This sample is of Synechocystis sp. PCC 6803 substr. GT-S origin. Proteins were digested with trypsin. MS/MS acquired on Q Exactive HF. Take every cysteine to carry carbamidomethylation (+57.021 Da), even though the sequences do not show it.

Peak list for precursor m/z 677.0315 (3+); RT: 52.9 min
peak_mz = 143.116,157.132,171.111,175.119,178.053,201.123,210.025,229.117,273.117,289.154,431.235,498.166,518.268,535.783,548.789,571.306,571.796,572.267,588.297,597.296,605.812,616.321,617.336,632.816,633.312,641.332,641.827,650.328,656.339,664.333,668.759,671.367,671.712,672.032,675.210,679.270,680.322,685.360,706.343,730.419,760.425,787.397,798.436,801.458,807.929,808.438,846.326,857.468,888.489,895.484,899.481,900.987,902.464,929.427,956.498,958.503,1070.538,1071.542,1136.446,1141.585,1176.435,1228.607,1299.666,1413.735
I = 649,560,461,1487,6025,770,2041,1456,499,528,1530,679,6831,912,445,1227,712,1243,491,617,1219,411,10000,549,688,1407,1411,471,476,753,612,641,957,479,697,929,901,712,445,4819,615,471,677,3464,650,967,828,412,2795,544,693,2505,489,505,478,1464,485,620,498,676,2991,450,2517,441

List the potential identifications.
1. IDSVNRITGNASAIVSNAAR [99%]

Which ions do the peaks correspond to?
y6 617.336
y5 518.268
y7 730.419
y8 801.458
y9 888.489
b13 1299.666
y18^2 900.987
y4 431.235
y1 175.119
y19^2 958.503
b2 229.117
b13-17^2 641.827
b13-18^2 641.332
b11^2 571.306
b12-18^2 605.812
y16^2 13C 808.438
b10^2 535.783
a2 201.123
b6 685.360
b8 899.481
b7 798.436
b11 1141.585
y16^2 807.929
parent-17^3 671.367
b10 13C 1071.542
internal TGN 273.117
b10 1070.538
b9 956.498
b13^2 650.328
b12 1228.607
y17^2 857.468
y13^2 616.321

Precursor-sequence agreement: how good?
theoretical_mz=677.0310; error=+0.7 ppm.

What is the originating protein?
C-phycocyanin beta subunit (cpcB, Q54714), residues 38 to 57.